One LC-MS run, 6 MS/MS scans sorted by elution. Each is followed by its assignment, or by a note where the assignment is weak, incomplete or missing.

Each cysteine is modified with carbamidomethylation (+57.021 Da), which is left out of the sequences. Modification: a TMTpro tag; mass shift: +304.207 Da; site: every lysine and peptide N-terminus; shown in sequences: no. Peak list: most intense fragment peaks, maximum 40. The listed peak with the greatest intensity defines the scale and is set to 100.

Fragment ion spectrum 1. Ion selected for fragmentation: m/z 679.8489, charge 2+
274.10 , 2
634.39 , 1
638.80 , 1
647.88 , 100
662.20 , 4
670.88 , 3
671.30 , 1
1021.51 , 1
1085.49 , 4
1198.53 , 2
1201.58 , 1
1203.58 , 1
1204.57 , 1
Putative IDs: {"SSM(ox)AASTEVR": "60%"}
Ion assignments: 274.10 -> y2, 662.20 -> y6, 670.88 -> precursor-H2O++, 1085.49 -> b8

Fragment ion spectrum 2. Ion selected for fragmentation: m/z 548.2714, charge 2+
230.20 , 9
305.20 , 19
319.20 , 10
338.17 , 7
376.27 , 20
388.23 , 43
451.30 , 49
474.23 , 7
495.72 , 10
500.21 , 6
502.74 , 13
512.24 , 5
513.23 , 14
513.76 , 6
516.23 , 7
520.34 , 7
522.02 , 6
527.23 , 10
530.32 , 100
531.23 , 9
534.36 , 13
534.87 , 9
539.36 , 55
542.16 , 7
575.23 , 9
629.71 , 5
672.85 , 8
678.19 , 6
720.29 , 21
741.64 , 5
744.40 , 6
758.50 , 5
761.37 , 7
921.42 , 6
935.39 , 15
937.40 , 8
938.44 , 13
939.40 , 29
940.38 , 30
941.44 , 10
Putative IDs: {"APCGACR": "90%"}
Mods: only the fixed ones; Elemental formula: C37[13C]7H75N13[15N]2O13S2; Calculated mass: 1094.5286 Da
Ion assignments: 376.27 -> b1, 388.23 -> y3-H2O, 539.36 -> precursor-H2O++, 720.29 -> y6, 761.37 -> b5, 921.42 -> b6

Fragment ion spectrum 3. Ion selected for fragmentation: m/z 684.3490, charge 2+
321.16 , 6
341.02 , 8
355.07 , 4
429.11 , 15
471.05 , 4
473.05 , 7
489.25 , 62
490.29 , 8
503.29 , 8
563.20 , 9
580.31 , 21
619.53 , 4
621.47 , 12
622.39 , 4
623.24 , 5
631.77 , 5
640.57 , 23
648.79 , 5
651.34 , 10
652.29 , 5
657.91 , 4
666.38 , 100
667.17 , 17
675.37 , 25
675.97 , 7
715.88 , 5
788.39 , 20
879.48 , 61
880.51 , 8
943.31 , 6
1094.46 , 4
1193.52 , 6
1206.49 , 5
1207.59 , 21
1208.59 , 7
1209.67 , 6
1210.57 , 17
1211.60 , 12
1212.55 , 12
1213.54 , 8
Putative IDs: {"CDLADSGAVR": "99%"}
Mods: only the fixed ones; Elemental formula: C49[13C]7H95N15[15N]2O20S; Calculated mass: 1366.6836 Da
Ion assignments: 489.25 -> y5, 490.29 -> y5 isotope, 580.31 -> b2, 675.37 -> y7 or b3-H2O, 788.39 -> y8, 879.48 -> b5, 880.51 -> b5 isotope, 1094.46 -> b8, 1193.52 -> b9

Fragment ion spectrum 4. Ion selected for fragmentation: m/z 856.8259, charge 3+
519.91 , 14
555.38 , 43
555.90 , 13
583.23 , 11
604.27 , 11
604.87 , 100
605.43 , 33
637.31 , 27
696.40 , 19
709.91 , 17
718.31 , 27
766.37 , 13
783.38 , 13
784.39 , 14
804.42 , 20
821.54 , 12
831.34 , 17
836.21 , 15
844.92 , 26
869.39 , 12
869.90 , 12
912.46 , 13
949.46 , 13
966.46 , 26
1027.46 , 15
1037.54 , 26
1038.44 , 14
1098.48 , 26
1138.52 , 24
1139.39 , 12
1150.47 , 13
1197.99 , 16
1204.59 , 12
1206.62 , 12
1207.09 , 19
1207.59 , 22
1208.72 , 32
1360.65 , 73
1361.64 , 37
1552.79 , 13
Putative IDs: {"KATEAVPITFALGTADAQR": "90%"}
Mods: only the fixed ones; Elemental formula: C102[13C]14H192N26[15N]4O34; Calculated mass: 2567.4568 Da
Ion assignments: 519.91 -> b4++, 555.38 -> b5++, 604.87 -> b6++, 709.91 -> b8++, 718.31 -> y7, 766.37 -> y15++, 821.54 -> y16-H2O++, 831.34 -> y8, 869.90 -> b11++, 1098.48 -> b16++, 1150.47 -> y11, 1197.99 -> b18++, 1208.72 -> b6, 1360.65 -> y13, 1361.64 -> y13 isotope

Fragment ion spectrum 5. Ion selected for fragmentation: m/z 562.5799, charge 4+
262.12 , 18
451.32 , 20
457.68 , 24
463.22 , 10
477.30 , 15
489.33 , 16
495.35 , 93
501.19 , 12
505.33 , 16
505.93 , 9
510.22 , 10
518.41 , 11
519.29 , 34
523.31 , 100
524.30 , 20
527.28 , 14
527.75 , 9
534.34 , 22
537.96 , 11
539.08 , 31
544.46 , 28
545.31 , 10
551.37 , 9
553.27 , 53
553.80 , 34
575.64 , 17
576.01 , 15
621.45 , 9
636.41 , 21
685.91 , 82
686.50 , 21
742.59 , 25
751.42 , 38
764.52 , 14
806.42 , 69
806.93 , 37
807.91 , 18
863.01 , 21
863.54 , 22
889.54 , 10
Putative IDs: {"KLDFEEIQIPPGPR": "90%"}
Mods: only the fixed ones; Elemental formula: C91[13C]14H169N21[15N]4O28; Calculated mass: 2246.2920 Da
Ion assignments: 262.12 -> y5++, 505.33 -> y5-H2O, 523.31 -> y5, 524.30 -> y5 isotope, 621.45 -> b5++, 636.41 -> y6, 685.91 -> b6++, 742.59 -> b7++, 764.52 -> y7, 806.42 -> b8++, 863.01 -> b9++

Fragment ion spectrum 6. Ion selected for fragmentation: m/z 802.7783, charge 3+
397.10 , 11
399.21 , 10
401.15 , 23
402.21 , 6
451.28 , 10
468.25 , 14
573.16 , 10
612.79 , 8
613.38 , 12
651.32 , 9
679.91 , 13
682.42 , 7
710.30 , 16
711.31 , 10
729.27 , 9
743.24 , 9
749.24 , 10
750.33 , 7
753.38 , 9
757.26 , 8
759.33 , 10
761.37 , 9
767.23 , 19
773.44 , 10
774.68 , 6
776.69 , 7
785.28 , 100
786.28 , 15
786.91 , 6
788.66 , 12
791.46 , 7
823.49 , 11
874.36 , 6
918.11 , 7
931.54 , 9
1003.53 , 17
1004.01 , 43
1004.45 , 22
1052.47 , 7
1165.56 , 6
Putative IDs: {"VLEDLGPTLLDLLHGDPER": "90%"}
Mods: only the fixed ones; Elemental formula: C101[13C]7H177N25[15N]2O34; Calculated mass: 2405.3127 Da
Ion assignments: 401.15 -> y3, 402.21 -> y3 isotope, 573.16 -> y5, 612.79 -> b9-H2O++, 710.30 -> y6, 761.37 -> b4, 767.23 -> y14++, 823.49 -> y15++ or y7, 874.36 -> b5, 931.54 -> b6, 1004.01 -> b16++

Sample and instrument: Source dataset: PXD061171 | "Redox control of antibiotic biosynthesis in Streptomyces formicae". The sample originates from Streptomyces formicae. The sample: material: whole-cell biomass; medium: SFM agar; time: 5 days growth. Digest: trypsin. Tandem mass spectra were obtained on Orbitrap Eclipse by means of CID fragmentation. Fragment tolerance: 0.5 m/z.